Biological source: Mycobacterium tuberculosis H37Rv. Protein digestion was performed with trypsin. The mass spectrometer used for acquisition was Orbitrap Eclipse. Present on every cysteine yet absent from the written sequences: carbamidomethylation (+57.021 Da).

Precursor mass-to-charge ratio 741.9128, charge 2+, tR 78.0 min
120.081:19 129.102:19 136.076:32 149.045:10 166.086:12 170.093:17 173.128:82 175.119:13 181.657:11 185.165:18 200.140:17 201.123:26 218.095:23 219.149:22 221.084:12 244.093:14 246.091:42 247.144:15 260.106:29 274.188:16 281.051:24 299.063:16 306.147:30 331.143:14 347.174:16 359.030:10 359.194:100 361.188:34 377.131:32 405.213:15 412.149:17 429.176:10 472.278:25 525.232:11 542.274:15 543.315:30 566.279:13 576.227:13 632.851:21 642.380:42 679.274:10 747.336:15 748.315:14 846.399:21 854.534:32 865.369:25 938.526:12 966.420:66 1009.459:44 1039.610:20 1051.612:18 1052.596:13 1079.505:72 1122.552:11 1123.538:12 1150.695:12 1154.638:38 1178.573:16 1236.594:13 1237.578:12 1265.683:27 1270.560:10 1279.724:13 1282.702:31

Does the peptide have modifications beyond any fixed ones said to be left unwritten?
No, none to report.

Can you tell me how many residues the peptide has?
The peptide is 14 residues long.

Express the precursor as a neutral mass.
That works out to 1481.811 Da: (m/z − 1.00728) × 2.

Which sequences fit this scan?
TVQDGQLVVALPDK
ID confidence: confident

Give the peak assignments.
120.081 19 unassigned
129.102 19 y1-H2O
136.076 32 unassigned
149.045 10 unassigned
166.086 12 unassigned
170.093 17 unassigned
173.128 82 a2
175.119 13 unassigned
181.657 11 unassigned
185.165 18 unassigned
200.140 17 unassigned
201.123 26 b2
218.095 23 unassigned
219.149 22 unassigned
221.084 12 unassigned
244.093 14 unassigned
246.091 42 unassigned
247.144 15 unassigned
260.106 29 unassigned
274.188 16 unassigned
281.051 24 unassigned
299.063 16 unassigned
306.147 30 unassigned
331.143 14 unassigned
347.174 16 unassigned
359.030 10 unassigned
359.194 100 y3
361.188 34 unassigned
377.131 32 unassigned
405.213 15 unassigned
412.149 17 unassigned
429.176 10 int QDGQ
472.278 25 y4
525.232 11 unassigned
542.274 15 unassigned
543.315 30 y5
566.279 13 unassigned
576.227 13 unassigned
632.851 21 y12-H2O^2+
642.380 42 y6
679.274 10 unassigned
747.336 15 unassigned
748.315 14 unassigned
846.399 21 unassigned
854.534 32 y8
865.369 25 unassigned
938.526 12 unassigned
966.420 66 unassigned
1009.459 44 unassigned
1039.610 20 y10
1051.612 18 unassigned
1052.596 13 unassigned
1079.505 72 unassigned
1122.552 11 unassigned
1123.538 12 unassigned
1150.695 12 unassigned
1154.638 38 y11
1178.573 16 unassigned
1236.594 13 unassigned
1237.578 12 unassigned
1265.683 27 y12-NH3
1270.560 10 unassigned
1279.724 13 unassigned
1282.702 31 y12

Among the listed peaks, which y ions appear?
y3, y4, y5, y6, y8, y10, y11 and y12.